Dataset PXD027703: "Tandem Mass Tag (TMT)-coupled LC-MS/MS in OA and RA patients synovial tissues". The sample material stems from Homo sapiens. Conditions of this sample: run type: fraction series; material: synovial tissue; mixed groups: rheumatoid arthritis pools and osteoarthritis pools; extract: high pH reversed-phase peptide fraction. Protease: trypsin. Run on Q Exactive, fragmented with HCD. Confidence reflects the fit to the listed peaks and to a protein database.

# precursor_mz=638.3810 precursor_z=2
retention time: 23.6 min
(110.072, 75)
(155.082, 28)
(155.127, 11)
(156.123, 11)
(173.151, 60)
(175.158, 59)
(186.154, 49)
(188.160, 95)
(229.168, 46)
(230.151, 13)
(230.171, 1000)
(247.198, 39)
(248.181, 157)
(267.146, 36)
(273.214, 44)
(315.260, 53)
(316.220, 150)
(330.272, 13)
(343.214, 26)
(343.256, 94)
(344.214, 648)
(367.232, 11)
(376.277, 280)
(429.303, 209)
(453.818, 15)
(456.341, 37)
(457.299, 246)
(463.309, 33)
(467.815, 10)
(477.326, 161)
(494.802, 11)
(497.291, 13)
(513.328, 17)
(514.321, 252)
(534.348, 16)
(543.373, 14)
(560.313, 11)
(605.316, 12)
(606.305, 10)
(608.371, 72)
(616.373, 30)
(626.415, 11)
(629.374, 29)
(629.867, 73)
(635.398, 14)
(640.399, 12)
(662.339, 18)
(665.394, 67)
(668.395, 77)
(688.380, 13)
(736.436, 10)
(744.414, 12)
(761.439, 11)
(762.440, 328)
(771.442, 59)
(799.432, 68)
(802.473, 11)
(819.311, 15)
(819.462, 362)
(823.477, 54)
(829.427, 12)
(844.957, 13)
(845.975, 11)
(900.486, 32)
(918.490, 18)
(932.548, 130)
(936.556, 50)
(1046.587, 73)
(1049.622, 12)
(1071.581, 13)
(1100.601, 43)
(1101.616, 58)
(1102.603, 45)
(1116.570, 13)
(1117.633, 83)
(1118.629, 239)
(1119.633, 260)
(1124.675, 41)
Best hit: [+229.1629]-NLGPGMTK[+229.1629]
How sure: confident, 99%
Mods: a TMT 6/10/11-plex tag on the N-terminus and a TMT 6/10/11-plex tag on K8; Chemical formula: C50[13C]8H100N12[15N]2O15S; Precursor error: +4.1 ppm; Share of listed intensity explained: 66%; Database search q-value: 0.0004; Source protein: Vinculin (VCL, P18206); Position in protein: 163-170; Organism: Homo sapiens; Neutral mass: 1274.747 Da; Residues the ladder does not order: none
Peaks accounted for:
| m/z | ion |
|---|---|
| 155.08 | internal GP |
| 230.17 | cleaved tag |
| 316.22 | a(1) |
| 344.21 | b(1) |
| 376.28 | y(1) |
| 429.30 | a(2) |
| 457.30 | b(2) |
| 477.33 | y(2) |
| 497.29 | b(3)-17 |
| 514.32 | b(3) |
| 608.37 | y(3) |
| 629.37 | precursor-18^2 |
| 629.87 | precursor-17^2 |
| 640.40 | a(5) |
| 665.39 | y(4) |
| 668.40 | b(5) |
| 762.44 | y(5) |
| 771.44 | a(6) |
| 799.43 | b(6) |
| 819.46 | y(6) |
| 900.49 | b(7) |
| 932.55 | y(7) |